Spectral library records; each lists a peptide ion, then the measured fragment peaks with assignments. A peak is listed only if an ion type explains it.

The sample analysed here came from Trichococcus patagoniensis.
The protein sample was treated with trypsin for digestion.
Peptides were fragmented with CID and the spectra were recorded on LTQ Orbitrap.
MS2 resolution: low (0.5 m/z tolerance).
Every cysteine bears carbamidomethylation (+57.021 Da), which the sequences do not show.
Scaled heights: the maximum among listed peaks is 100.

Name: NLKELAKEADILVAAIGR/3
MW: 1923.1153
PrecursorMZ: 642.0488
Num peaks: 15
416.49 31 y4
487.17 97 y5
499.32 14 b9^2
556.75 77 b10^2
586.38 75 y6
604.15 33 y17^3
613.56 100 b11^2
669.98 74 b12^2
699.29 75 y7
719.37 81 b13^2
754.90 86 b14^2
790.63 65 b15^2
812.52 51 y8
813.43 15 y8 13C
849.00 14 y16^2
Match confidence: 99%

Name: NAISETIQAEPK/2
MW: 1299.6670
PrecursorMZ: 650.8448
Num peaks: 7
299.33 35 b3
444.10 100 y4
642.11 29 precursor-H2O^2
685.36 43 y6
857.47 28 b8
1002.44 70 y9
1057.52 61 b10
Match confidence: 99%

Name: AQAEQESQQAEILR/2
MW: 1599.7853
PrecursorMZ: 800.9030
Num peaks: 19
288.31 24 y2
400.11 30 b4
530.13 49 y4
601.38 31 y5 or y10^2
640.02 25 b6-NH3
656.97 79 b6
701.23 55 y12^2
743.93 100 b7
791.80 35 precursor-H2O^2
872.20 67 b8
927.30 31 y8-NH3
944.50 86 y8
1000.19 47 b9
1071.23 98 b10
1073.37 90 y9
1201.54 65 y10
1330.65 24 y11
1401.49 81 y12
1426.68 89 b13
Match confidence: 99%

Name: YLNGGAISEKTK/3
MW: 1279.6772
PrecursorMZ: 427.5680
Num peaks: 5
249.18 14 a2
276.96 14 b2
417.55 8 y8^2
502.71 100 y10^2
592.45 3 y5
Match confidence: 99%